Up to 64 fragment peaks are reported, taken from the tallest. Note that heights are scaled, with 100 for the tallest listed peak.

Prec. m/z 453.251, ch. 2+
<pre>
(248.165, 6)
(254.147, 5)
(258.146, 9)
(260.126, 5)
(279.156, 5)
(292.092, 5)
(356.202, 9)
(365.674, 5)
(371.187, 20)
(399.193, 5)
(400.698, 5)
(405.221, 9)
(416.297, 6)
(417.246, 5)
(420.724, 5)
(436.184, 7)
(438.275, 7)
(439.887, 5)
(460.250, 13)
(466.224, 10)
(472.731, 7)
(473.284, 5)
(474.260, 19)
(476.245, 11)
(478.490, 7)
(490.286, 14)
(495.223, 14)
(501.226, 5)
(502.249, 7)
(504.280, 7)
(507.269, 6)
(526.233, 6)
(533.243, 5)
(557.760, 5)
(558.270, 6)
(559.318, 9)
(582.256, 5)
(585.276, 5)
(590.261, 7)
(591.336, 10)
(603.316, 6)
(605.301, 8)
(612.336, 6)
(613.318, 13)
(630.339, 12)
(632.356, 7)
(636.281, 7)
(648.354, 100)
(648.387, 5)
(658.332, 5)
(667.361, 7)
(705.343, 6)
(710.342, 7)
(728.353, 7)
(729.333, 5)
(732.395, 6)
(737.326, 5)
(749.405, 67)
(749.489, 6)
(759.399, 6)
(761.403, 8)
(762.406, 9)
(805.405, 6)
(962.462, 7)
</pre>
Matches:
  [+57.0215]-VTGTLETK: more likely than not
Fragment annotation: 648.354 [y6] | 749.405 [y7] | 490.286 [y4] | 630.339 [y6-H2O] | 591.336 [y5] | 258.146 [b2] | 759.399 [b7] | 248.165 [y2] | 260.126 [int. TGT] | 658.332 [b6]

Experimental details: The analysed material came from Homo sapiens. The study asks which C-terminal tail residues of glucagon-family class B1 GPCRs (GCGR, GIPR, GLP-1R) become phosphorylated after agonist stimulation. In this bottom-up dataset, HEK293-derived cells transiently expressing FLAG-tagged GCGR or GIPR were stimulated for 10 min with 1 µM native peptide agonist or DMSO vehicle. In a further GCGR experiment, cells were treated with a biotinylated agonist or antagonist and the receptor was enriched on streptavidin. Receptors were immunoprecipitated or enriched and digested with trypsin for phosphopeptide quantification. Sample details: strain: FreeStyle 293-F; material: cells; treatment: vehicle (DMSO); time: 10 min. Proteolytic enzyme: trypsin.